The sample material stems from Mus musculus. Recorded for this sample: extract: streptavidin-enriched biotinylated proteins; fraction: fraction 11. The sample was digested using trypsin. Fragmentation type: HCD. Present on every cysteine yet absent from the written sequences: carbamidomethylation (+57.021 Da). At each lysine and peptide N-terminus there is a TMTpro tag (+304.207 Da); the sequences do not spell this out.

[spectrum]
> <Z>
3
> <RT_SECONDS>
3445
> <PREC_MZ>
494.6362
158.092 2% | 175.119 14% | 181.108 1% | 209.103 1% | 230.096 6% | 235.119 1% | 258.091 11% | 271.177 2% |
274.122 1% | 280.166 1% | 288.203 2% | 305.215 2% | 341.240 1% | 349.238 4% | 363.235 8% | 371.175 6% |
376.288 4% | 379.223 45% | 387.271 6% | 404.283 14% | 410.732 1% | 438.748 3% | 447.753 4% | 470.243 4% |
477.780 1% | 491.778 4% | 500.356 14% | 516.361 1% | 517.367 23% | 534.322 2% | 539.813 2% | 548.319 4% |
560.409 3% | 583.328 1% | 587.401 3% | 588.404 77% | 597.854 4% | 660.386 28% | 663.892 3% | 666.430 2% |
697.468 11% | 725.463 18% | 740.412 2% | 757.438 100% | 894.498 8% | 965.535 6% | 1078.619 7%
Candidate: VLAHPCIVLR (0.99)
Modifications: only the fixed ones | Precursor mass error: -0.3 ppm | Explained intensity: 95% | Source protein: Mitochondrial outer membrane protein SLC25A46 (Slc25a46, Q9CQS4) | Location: 115-124 | Taxon: Mus musculus | Termini: one end was not made by the enzyme | Order taken from the database: none
Peak assignments:
158.09,y1-NH3
175.12,y1
181.11,int(AH-CO)
209.10,int(AH)
230.10,int(PC-CO)
235.12,int(HP)
258.09,int(PC)
271.18,y2-NH3
274.12,int(CI)
288.20,y2
305.22,intact tag
363.24,b4²⁺
371.18,int(PCI)
376.29,a1
379.22,y6²⁺
387.27,y3
404.28,b1
447.75,y7²⁺
470.24,int(PCIV)
491.78,b6²⁺
500.36,y4
517.37,b2
539.81,y9²⁺
548.32,b7²⁺
560.41,a3
583.33,int(PCIVL)
588.40,b3
597.85,b8²⁺
660.39,y5
697.47,a4
725.46,b4
740.41,y6-NH3
757.44,y6
894.50,y7
965.54,y8
1078.62,y9